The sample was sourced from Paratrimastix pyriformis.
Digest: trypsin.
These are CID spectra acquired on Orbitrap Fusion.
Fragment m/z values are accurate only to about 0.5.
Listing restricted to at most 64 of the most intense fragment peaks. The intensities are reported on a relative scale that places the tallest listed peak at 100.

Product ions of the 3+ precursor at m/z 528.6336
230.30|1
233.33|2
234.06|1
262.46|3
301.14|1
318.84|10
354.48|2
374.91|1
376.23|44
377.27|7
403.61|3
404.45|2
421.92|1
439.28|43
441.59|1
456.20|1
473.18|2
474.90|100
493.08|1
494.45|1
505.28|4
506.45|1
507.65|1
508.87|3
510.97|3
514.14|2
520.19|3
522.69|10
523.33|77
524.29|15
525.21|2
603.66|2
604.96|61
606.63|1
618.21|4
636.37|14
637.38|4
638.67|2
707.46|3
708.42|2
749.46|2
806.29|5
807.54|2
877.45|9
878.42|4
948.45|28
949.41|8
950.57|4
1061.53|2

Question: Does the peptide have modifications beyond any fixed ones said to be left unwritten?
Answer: Yes, the peptide is modified: a TMT 6/10/11-plex tag on the N-terminus and a TMT 6/10/11-plex tag on K10.

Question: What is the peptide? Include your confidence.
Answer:
1. [+229.1629]-AWMMGAALFK[+229.1629] (99%)

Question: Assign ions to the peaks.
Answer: {"y3²⁺": 318.84, "y1": 376.23, "y1 iso1": 377.27, "b5²⁺": 403.61, "b6²⁺": 439.28, "b7²⁺": 474.90, "y2-H2O": 505.28, "y2-H2O iso1": 506.45, "y2": 523.33, "y2 iso1": 524.29, "b9²⁺": 604.96, "b3": 618.21, "y3": 636.37, "y3 iso1": 637.38, "y4": 707.46, "y4 iso1": 708.42, "b4": 749.46, "b5": 806.29, "b6": 877.45, "b6 iso1": 878.42, "b7": 948.45, "b7 iso1": 949.41, "b8": 1061.53}

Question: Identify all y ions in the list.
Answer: y1, y2, y3 and y4.

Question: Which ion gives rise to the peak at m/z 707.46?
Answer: m/z 707.46: y4, the last 4 residues (ALFK), charge 1+.

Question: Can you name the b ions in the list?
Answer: b3, b4, b5, b6, b7, b8 and b9.